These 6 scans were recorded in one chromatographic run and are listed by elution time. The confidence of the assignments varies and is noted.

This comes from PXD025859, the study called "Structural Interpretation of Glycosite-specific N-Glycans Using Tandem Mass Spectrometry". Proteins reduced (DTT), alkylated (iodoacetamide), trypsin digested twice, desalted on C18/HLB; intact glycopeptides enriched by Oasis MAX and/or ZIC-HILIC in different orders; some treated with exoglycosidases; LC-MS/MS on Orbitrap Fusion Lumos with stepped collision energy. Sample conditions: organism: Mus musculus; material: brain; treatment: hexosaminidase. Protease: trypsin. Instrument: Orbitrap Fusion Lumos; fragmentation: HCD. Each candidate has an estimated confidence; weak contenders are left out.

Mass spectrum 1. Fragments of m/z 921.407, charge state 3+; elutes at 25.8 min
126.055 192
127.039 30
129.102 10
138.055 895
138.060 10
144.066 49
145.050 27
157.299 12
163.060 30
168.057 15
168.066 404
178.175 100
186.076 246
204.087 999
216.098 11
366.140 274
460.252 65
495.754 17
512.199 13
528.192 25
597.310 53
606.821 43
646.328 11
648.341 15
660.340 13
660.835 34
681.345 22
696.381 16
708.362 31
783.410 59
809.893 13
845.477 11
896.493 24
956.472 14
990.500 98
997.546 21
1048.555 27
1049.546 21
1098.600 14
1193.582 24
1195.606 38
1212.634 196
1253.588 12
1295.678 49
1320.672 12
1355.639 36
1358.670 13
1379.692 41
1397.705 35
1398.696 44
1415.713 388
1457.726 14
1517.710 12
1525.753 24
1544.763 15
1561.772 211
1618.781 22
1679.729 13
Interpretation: NTTISVHPSTR carrying about 1550 Da of N-glycan of unsettled composition, probability 90%
Matched peaks:
126.055 192 unassigned
127.039 30 unassigned
129.102 10 unassigned
138.055 895 HexNAc fragment
138.060 10 unassigned
144.066 49 HexNAc fragment
145.050 27 unassigned
157.299 12 unassigned
163.060 30 unassigned
168.057 15 unassigned
168.066 404 HexNAc-2H2O
178.175 100 unassigned
186.076 246 HexNAc-H2O
204.087 999 HexNAc
216.098 11 b(2)
366.140 274 HexHexNAc
460.252 65 y(4)
495.754 17 unassigned
512.199 13 HexHexNAcFuc
528.192 25 Hex2HexNAc
597.310 53 y(5)
606.821 43 Y0^2
646.328 11 unassigned
648.341 15 unassigned
660.340 13 unassigned
660.835 34 unassigned
681.345 22 unassigned
696.381 16 y(6)
708.362 31 Y1^2
783.410 59 y(7)
809.893 13 Y2^2
845.477 11 unassigned
896.493 24 y(8)
956.472 14 unassigned
990.500 98 unassigned
997.546 21 y(9)
1048.555 27 unassigned
1049.546 21 unassigned
1098.600 14 y(10)
1193.582 24 unassigned
1195.606 38 unassigned
1212.634 196 Y0
1253.588 12 unassigned
1295.678 49 unassigned
1320.672 12 unassigned
1355.639 36 unassigned
1358.670 13 unassigned
1379.692 41 unassigned
1397.705 35 unassigned
1398.696 44 unassigned
1415.713 388 Y1
1457.726 14 unassigned
1517.710 12 unassigned
1525.753 24 unassigned
1544.763 15 unassigned
1561.772 211 Y1+Fuc
1618.781 22 Y2
1679.729 13 unassigned

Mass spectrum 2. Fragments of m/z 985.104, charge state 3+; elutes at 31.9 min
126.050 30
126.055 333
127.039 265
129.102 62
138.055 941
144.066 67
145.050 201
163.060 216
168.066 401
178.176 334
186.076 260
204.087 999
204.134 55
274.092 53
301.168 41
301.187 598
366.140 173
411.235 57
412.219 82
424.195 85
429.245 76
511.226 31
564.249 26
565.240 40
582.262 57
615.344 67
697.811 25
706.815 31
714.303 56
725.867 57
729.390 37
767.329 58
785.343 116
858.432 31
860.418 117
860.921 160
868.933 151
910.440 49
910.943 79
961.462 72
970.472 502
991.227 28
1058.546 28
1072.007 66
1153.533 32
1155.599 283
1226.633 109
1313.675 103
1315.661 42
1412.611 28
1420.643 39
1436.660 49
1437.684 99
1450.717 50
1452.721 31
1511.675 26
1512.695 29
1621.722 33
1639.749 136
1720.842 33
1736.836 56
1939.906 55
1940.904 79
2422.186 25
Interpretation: TAN(+1216.42)HSAPSLENSVQPGK, probability 90%
Matched peaks:
126.050 30 unassigned
126.055 333 unassigned
127.039 265 unassigned
129.102 62 y(1)-18
138.055 941 HexNAc fragment
144.066 67 HexNAc fragment
145.050 201 unassigned
163.060 216 unassigned
168.066 401 HexNAc-2H2O
178.176 334 unassigned
186.076 260 HexNAc-H2O
204.087 999 HexNAc
204.134 55 y(2)
274.092 53 unassigned
301.168 41 unassigned
301.187 598 y(3)
366.140 173 HexHexNAc
411.235 57 y(4)-18
412.219 82 y(4)-17
424.195 85 b(4)
429.245 76 y(4)
511.226 31 b(5)
564.249 26 b(6)-18
565.240 40 b(6)-17
582.262 57 b(6)
615.344 67 y(6)
697.811 25 unassigned
706.815 31 unassigned
714.303 56 unassigned
725.867 57 y(14)^2
729.390 37 y(7)
767.329 58 unassigned
785.343 116 unassigned
858.432 31 y(8)
860.418 117 unassigned
860.921 160 unassigned
868.933 151 Y0^2
910.440 49 unassigned
910.943 79 unassigned
961.462 72 unassigned
970.472 502 Y1^2
991.227 28 unassigned
1058.546 28 y(10)
1072.007 66 Y2^2
1153.533 32 unassigned
1155.599 283 y(11)
1226.633 109 y(12)
1313.675 103 y(13)
1315.661 42 unassigned
1412.611 28 unassigned
1420.643 39 unassigned
1436.660 49 b(14)
1437.684 99 unassigned
1450.717 50 y(14)
1452.721 31 unassigned
1511.675 26 unassigned
1512.695 29 unassigned
1621.722 33 unassigned
1639.749 136 unassigned
1720.842 33 unassigned
1736.836 56 Y0
1939.906 55 unassigned
1940.904 79 unassigned
2422.186 25 unassigned

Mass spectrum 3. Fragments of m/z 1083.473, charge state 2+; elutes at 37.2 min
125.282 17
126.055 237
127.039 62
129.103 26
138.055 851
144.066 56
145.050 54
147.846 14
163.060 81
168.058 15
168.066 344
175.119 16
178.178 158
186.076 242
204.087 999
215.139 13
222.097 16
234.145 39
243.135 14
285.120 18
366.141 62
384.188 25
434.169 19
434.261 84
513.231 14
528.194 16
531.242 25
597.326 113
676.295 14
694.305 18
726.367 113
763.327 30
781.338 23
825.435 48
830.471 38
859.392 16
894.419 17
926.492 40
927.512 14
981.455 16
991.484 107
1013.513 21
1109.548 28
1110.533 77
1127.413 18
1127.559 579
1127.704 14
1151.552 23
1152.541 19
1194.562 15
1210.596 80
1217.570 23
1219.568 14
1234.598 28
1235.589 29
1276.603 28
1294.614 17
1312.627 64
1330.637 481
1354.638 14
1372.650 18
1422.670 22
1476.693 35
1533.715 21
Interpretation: N(+1038.38)STVEYSLSK, probability 90%
Matched peaks:
125.282 17 unassigned
126.055 237 unassigned
127.039 62 unassigned
129.103 26 y(1)-18
138.055 851 HexNAc fragment
144.066 56 HexNAc fragment
145.050 54 unassigned
147.846 14 unassigned
163.060 81 unassigned
168.058 15 unassigned
168.066 344 HexNAc-2H2O
175.119 16 unassigned
178.178 158 unassigned
186.076 242 HexNAc-H2O
204.087 999 HexNAc
215.139 13 unassigned
222.097 16 unassigned
234.145 39 y(2)
243.135 14 unassigned
285.120 18 b(3)-18
366.141 62 HexHexNAc
384.188 25 b(4)-18
434.169 19 unassigned
434.261 84 y(4)
513.231 14 b(5)-18
528.194 16 Hex2HexNAc
531.242 25 b(5)
597.326 113 y(5)
676.295 14 b(6)-18
694.305 18 b(6)
726.367 113 y(6)
763.327 30 b(7)-18
781.338 23 b(7)
825.435 48 y(7)
830.471 38 unassigned
859.392 16 unassigned
894.419 17 b(8)
926.492 40 y(8)
927.512 14 unassigned
981.455 16 b(9)
991.484 107 unassigned
1013.513 21 y(9)
1109.548 28 unassigned
1110.533 77 unassigned
1127.413 18 unassigned
1127.559 579 Y0
1127.704 14 unassigned
1151.552 23 unassigned
1152.541 19 unassigned
1194.562 15 unassigned
1210.596 80 unassigned
1217.570 23 unassigned
1219.568 14 unassigned
1234.598 28 unassigned
1235.589 29 unassigned
1276.603 28 unassigned
1294.614 17 unassigned
1312.627 64 unassigned
1330.637 481 Y1
1354.638 14 unassigned
1372.650 18 unassigned
1422.670 22 unassigned
1476.693 35 Y1+Fuc
1533.715 21 Y2

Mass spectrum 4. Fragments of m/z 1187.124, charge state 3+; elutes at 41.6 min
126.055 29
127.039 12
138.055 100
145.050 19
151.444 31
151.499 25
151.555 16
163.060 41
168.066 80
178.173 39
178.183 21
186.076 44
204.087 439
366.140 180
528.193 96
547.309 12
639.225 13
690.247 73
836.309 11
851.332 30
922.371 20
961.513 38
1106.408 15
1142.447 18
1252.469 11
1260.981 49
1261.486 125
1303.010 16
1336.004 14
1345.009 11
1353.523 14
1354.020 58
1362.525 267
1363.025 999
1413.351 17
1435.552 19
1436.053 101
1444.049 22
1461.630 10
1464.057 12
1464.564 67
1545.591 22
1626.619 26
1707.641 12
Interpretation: no confident match

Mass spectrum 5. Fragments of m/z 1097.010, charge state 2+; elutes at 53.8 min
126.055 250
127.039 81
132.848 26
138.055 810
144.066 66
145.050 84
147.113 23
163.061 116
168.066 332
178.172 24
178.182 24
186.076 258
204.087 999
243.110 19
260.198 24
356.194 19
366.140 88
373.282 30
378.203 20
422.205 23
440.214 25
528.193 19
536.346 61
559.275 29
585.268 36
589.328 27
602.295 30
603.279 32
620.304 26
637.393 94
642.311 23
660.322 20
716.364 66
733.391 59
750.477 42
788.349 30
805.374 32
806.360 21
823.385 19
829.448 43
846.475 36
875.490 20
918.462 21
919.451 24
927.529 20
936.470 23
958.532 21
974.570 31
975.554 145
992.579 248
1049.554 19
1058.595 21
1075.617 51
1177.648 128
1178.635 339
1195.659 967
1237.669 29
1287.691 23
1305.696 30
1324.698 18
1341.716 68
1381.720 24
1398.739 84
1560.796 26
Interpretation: QN(+1200.43)ITYLLK, probability 90%
Matched peaks:
126.055 250 unassigned
127.039 81 unassigned
132.848 26 unassigned
138.055 810 HexNAc fragment
144.066 66 HexNAc fragment
145.050 84 unassigned
147.113 23 y(1)
163.061 116 unassigned
168.066 332 HexNAc-2H2O
178.172 24 unassigned
178.182 24 unassigned
186.076 258 HexNAc-H2O
204.087 999 HexNAc
243.110 19 b(2)
260.198 24 y(2)
356.194 19 b(3)
366.140 88 HexHexNAc
373.282 30 y(3)
378.203 20 int. ITY
422.205 23 unassigned
440.214 25 b(4)-17
528.193 19 Hex2HexNAc
536.346 61 y(4)
559.275 29 unassigned
585.268 36 unassigned
589.328 27 unassigned
602.295 30 b(5)-18
603.279 32 b(5)-17
620.304 26 b(5)
637.393 94 y(5)
642.311 23 unassigned
660.322 20 unassigned
716.364 66 b(6)-17
733.391 59 b(6)
750.477 42 y(6)
788.349 30 unassigned
805.374 32 unassigned
806.360 21 unassigned
823.385 19 unassigned
829.448 43 b(7)-17
846.475 36 b(7)
875.490 20 unassigned
918.462 21 unassigned
919.451 24 unassigned
927.529 20 unassigned
936.470 23 unassigned
958.532 21 unassigned
974.570 31 unassigned
975.554 145 unassigned
992.579 248 Y0
1049.554 19 unassigned
1058.595 21 unassigned
1075.617 51 unassigned
1177.648 128 unassigned
1178.635 339 unassigned
1195.659 967 Y1
1237.669 29 unassigned
1287.691 23 unassigned
1305.696 30 unassigned
1324.698 18 unassigned
1341.716 68 Y1+Fuc
1381.720 24 unassigned
1398.739 84 Y2
1560.796 26 Y3

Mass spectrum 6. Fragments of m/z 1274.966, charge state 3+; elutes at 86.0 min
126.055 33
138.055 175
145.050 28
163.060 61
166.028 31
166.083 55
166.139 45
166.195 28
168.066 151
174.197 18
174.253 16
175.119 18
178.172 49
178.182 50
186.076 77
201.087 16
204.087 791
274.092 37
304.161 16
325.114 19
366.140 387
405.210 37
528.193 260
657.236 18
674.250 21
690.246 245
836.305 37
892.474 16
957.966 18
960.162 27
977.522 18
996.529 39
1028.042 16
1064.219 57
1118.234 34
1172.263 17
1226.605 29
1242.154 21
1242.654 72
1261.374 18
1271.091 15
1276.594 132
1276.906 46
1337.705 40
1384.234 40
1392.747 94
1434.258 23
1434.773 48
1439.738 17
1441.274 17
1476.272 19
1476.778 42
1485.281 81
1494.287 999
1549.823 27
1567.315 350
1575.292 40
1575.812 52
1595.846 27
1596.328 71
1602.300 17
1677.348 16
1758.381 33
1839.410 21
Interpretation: no confident match